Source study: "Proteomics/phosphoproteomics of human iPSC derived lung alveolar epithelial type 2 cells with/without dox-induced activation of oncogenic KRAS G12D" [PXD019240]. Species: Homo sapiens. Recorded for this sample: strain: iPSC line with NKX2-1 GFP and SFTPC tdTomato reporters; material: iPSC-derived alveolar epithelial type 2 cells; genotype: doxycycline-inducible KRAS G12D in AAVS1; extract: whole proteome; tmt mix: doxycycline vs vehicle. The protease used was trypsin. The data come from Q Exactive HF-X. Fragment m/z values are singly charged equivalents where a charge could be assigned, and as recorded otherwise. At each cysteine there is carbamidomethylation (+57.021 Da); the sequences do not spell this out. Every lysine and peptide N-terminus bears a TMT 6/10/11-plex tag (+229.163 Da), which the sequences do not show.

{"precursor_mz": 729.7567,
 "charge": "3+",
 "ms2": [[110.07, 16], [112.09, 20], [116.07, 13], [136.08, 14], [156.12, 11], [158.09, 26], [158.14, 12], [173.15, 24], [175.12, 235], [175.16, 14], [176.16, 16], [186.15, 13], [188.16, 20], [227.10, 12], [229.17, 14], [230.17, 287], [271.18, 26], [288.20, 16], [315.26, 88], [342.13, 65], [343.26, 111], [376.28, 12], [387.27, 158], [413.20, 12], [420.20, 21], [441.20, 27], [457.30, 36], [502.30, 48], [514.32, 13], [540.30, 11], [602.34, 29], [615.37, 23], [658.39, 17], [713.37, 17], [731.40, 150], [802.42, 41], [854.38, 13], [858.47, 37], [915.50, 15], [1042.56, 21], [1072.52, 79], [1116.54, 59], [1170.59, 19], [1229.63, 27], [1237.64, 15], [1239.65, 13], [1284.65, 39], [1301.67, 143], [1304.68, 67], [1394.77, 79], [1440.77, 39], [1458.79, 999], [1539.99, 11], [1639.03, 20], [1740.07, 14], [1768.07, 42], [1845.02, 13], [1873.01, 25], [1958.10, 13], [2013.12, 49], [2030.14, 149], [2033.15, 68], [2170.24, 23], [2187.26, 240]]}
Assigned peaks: 175.12 (y1); 420.20 (y3); 854.38 (y7); 1845.02 (y11); 343.26 (b1); 1639.03 (b8); 1768.07 (b9); 158.09 (y1-NH3); 315.26 (a1); 1740.07 (a9); 2187.26 (prec); 112.09 (imm R-NH3); 230.17 (intact tag)
Likeliest peptide: IKFKESFAEMNR
Conf.: 90%
Matched intensity: 28% | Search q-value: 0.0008 | Protein: Cytochrome c oxidase subunit 4 isoform 1, mitochondrial (COX4I1, P13073) | Residues: 84-95 | Order not fixed by the main ion series: K2-E5, S6-A8, M10-N11